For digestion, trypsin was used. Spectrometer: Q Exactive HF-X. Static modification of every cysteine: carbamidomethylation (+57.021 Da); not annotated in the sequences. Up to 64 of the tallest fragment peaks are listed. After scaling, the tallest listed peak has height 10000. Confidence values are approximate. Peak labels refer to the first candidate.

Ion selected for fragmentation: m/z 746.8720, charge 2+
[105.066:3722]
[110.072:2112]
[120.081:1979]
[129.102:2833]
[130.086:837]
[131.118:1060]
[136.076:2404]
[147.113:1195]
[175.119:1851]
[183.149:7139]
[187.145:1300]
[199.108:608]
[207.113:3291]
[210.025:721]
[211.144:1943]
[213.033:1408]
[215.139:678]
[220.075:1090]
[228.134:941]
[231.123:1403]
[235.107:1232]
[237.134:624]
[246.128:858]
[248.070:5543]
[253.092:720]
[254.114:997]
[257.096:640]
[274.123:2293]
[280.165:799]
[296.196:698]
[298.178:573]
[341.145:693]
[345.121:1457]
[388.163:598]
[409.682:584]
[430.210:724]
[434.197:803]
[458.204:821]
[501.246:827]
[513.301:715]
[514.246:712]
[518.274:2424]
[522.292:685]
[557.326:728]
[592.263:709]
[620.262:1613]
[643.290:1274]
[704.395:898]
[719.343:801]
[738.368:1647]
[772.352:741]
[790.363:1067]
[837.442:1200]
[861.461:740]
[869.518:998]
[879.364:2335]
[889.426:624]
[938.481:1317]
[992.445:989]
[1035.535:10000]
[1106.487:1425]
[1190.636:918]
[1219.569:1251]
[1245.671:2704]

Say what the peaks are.
1035.535 (y9) | 248.070 (b2) | 129.102 (y1-H2O) | 1245.671 (y11) | 518.274 (y9 2+) | 120.081 (F immonium) | 738.368 (y6) | 345.121 (b3) | 938.481 (y8) | 643.290 (PTVSEE internal) | 837.442 (y7) | 147.113 (y1) | 220.075 (a2) | 130.086 (y1-NH3) | 458.204 (b4) | 280.165 (PTV-H2O internal) | 430.210 (a4) | 514.246 (PTVSE internal) | 522.292 (y4) | 298.178 (PTV internal)

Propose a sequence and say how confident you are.
SCPIPTVSEEFVK - 0.99